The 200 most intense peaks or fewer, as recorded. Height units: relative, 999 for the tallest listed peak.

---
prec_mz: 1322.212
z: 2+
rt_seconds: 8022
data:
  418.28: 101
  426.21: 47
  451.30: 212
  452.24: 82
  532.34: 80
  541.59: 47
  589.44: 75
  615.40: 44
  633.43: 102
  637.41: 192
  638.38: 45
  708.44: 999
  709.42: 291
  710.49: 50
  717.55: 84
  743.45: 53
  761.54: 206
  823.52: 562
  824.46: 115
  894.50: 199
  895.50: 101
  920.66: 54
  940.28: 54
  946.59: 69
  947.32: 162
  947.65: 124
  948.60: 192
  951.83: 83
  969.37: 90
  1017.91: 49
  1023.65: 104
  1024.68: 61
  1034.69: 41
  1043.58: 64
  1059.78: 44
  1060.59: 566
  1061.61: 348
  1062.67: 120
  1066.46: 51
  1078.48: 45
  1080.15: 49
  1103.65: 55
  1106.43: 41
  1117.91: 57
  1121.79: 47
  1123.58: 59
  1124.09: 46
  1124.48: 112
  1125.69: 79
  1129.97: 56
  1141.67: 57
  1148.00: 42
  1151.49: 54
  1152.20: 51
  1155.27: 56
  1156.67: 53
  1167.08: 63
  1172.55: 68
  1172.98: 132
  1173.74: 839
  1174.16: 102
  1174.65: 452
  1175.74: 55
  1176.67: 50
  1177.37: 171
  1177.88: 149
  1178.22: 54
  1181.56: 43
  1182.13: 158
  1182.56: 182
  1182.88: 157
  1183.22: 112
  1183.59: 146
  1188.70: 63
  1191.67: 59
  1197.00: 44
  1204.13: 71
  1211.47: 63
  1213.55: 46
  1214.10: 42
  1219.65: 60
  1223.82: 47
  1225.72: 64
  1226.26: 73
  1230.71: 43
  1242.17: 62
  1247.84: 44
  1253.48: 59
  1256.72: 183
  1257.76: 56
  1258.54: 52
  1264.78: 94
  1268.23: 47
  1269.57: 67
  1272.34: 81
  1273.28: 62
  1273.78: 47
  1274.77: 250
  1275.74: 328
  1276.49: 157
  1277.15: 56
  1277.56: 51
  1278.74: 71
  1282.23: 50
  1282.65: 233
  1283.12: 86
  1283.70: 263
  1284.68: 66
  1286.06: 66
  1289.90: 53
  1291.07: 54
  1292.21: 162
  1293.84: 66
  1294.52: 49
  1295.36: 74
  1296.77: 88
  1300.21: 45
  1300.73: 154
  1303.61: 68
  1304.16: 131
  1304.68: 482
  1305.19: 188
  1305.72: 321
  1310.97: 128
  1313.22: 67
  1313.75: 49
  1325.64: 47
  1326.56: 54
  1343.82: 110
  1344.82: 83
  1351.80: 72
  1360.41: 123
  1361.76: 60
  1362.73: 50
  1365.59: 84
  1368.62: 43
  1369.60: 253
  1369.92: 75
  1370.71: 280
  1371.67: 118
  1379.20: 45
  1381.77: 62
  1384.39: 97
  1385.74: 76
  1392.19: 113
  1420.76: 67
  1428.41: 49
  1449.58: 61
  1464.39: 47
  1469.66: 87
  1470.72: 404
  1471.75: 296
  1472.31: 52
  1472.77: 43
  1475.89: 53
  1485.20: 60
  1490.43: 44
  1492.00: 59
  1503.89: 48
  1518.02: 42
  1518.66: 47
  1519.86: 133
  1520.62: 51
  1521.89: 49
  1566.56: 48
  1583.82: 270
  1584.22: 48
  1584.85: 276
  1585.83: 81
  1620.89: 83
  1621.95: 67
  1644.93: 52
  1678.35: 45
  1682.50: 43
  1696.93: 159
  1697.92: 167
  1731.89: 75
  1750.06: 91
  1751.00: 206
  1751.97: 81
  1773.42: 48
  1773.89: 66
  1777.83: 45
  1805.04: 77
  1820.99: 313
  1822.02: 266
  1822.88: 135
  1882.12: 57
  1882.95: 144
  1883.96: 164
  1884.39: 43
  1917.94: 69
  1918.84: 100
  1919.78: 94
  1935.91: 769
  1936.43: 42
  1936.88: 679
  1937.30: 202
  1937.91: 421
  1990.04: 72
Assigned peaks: y(1) at 451.30 | y(2) at 637.41 | y(3) at 708.44 | y(4) at 823.52 | y(5) at 894.50 | y(6) at 1023.65 | y(7) at 1124.48 | y(8) at 1225.72 | y(9) at 1282.65 | y(10) at 1369.60 | y(11) at 1470.72 | y(12) at 1583.82 | y(13) at 1696.93 | y(14) at 1882.95 | b(1) at 418.28 | b(2) at 532.34 | b(3) at 633.43 | b(4) at 761.54 | b(5) at 947.65 | b(6) at 1060.59 | b(7) at 1173.74 | b(8) at 1274.77 | b(9) at 1361.76 | b(11) at 1519.86 | b(12) at 1620.89 | b(13) at 1750.06 | b(14) at 1820.99 | b(15) at 1935.91 | b(3)-H2O at 615.40 | b(4)-H2O at 743.45 | b(6)-NH3 at 1043.58 | b(7)-NH3 at 1156.67 | b(8)-H2O at 1256.72 | b(9)-H2O at 1343.82 | b(13)-H2O at 1731.89 | b(15)-H2O at 1917.94 | b(16)-NH3 at 1990.04 | y(1) 13C at 452.24 | y(2) 13C at 638.38 | y(3) 13C at 709.42 | y(4) 13C at 824.46 | y(5) 13C at 895.50 | y(6) 13C at 1024.68 | b(6) 13C at 1061.61 | b(9)-H2O 13C at 1344.82 | b(9) 13C at 1362.73 | y(11) 13C at 1471.75 | b(12) 13C at 1621.95 | y(13) 13C at 1697.92 | b(14) 13C at 1822.02 | y(14) 13C at 1883.96
Interpretation: [iTRAQ8plex]-INTQWLLTSGTTEAN[Deamidated]AWK[iTRAQ8plex]
Assignment confidence: 99%
Other contenders: n/a
Modified residues: an iTRAQ 8-plex tag on the N-terminus, deamidation on N15 and an iTRAQ 8-plex tag on K18
Formula: C105[13C]14H187N29[15N]2O36
Monoisotopic mass: 2642.4165 Da
Bonds covered: 17 of 17
Source protein: Streptavidin (P22629)
Location: 128-145
Organism: Streptomyces avidinii

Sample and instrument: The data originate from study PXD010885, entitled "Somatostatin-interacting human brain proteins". The specimen is from Homo sapiens. Conditions of this sample: material: brain frontal lobe extract; clinical group: non-dementia postmortem; extract: streptavidin affinity capture eluate with biotinylated somatostatin peptide baits; mixed baits: SST28, SST14, SST14Δ7–10 control. Proteolysis was carried out with trypsin. Instrument: Orbitrap Fusion ETD (fragmentation by CID). The fragment scans are low resolution (about ±0.5 m/z).